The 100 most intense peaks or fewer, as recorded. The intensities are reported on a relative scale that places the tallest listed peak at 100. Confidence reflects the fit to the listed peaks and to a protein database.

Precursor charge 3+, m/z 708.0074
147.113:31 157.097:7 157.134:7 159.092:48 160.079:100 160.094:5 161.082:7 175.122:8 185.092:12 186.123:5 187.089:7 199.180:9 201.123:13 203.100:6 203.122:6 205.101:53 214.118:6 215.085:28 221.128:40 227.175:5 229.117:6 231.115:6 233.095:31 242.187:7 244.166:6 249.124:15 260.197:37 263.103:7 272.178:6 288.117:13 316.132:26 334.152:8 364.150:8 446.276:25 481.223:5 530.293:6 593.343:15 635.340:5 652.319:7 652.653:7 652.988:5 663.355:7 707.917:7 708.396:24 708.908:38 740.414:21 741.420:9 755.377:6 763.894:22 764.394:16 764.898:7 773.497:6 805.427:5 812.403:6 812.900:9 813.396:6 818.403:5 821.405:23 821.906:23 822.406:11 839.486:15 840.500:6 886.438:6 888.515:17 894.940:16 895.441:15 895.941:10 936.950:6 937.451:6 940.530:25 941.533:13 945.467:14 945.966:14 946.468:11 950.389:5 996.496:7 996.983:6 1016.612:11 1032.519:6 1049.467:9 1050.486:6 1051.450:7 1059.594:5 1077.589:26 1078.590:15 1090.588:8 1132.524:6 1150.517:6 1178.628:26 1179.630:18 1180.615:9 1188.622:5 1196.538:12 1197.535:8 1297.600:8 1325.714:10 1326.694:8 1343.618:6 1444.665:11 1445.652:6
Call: MTTFDSNFTHTVFFWLK
How sure: 0.99
Other candidates: none
PTMs: none
Chemical formula: C102H140N22O26S
Intensity explained: 62%
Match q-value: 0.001
Measured neutral mass: 2121.000 Da
Cleavage: one end was not made by the enzyme
Peak identities: y1 (147.11), y2 (260.20), y3 (446.28), y4 (593.34), y5 (740.41), y6 (839.49), y7 (940.53), y8 (1077.59), y9 (1178.63), y10 (1325.71), y10++ (663.36), y12++ (763.89), y13++ (821.41), y14++ (894.94), y15++ (945.47), b2 (233.10), y2-H2O (242.19), y8-H2O++ (530.29), y12-NH3++ (755.38), y13-H2O++ (812.40), y13-NH3++ (812.90), y14-NH3++ (886.44), y15-NH3++ (936.95), b2-H2O (215.09), b3-H2O (316.13), a2 (205.10), int TV (201.12), int TF-CO (221.13), int TF-H2O (231.12), int TF (249.12), int FD (263.10), int TFD (364.15), int FFW (481.22), imm W (159.09), imm W isotope (160.09), y5 isotope (741.42), y12++ isotope (764.39), y12++ 2nd isotope (764.90), y13-NH3++ isotope (813.40), y13++ isotope (821.91), y13++ 2nd isotope (822.41), y14++ isotope (895.44), y14++ 2nd isotope (895.94), y15-NH3++ isotope (937.45), y7 isotope (941.53), y15++ isotope (945.97), y15++ 2nd isotope (946.47), y8 isotope (1078.59), y9 isotope (1179.63)

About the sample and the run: Derived from Maribacter sp. MAR_2009_72. Sample conditions: strain: MAR_2009_72 (DSM 29384); material: cells; medium: HaHa_100V with 0.3 g/L casamino acids; treatment: galactose; dose: 2 g/L; time: harvest at OD600 0.25. The protease here was trypsin. The peptide ions were fragmented by HCD; the mass spectrometer was Q Exactive HF.